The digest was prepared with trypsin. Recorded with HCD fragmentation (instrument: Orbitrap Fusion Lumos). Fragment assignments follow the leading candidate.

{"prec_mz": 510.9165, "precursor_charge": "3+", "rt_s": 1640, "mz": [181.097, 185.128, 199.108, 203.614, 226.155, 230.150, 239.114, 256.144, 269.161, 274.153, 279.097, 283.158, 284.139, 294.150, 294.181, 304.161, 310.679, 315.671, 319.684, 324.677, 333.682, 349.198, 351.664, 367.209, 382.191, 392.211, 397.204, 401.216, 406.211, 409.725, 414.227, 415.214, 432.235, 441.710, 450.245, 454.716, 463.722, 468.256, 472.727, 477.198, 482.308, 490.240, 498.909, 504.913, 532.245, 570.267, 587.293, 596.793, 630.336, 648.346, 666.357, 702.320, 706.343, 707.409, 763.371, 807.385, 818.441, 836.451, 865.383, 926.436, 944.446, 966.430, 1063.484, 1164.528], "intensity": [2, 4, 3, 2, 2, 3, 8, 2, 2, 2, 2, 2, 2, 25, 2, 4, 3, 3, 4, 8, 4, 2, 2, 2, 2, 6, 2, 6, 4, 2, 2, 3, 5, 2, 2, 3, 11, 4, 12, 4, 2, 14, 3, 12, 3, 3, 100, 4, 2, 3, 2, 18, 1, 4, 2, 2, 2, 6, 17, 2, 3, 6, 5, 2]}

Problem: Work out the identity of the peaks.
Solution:
y(4): 587.29
y(4)(2+): 294.15
y(5): 702.32
y(6): 865.38
y(3): 490.24
prec-H2O(3+): 504.91
b(8)(2+): 472.73
b(8)-H2O(2+): 463.72
b(2): 239.11
b(6)-H2O(2+): 324.68
y(7): 966.43
y(8): 1063.48
y(2): 304.16
b(6)(2+): 333.68
b(7)-H2O(2+): 406.21
internal-PTYD: 477.20
b(4): 468.26
y(4)-NH3: 570.27
b(7)(2+): 415.21
b(8): 944.45
internal-TK: 230.15
y(8)(2+): 532.25
internal-TP: 199.11
b(6)-H2O: 648.35
b(3)-H2O: 349.20
internal-PW: 284.14
b(5)-H2O(2+): 274.15
internal-TP-H2O: 181.10
b(8)-H2O: 926.44
b(3): 367.21
y(5)(2+): 351.66
b(4)-H2O: 450.25
b(5)(2+): 283.16
y(9): 1164.53
internal-PW-CO: 256.14
b(6): 666.36
internal-YD: 279.10

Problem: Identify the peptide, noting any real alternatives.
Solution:
#1 HTKTPTYDPWER (high)

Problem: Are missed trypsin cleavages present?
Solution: Count: 1. Location: after K3.

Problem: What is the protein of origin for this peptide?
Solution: Uncharacterized protein (CTHT_0025810, G0S681, Chaetomium thermophilum), residues 27 to 38.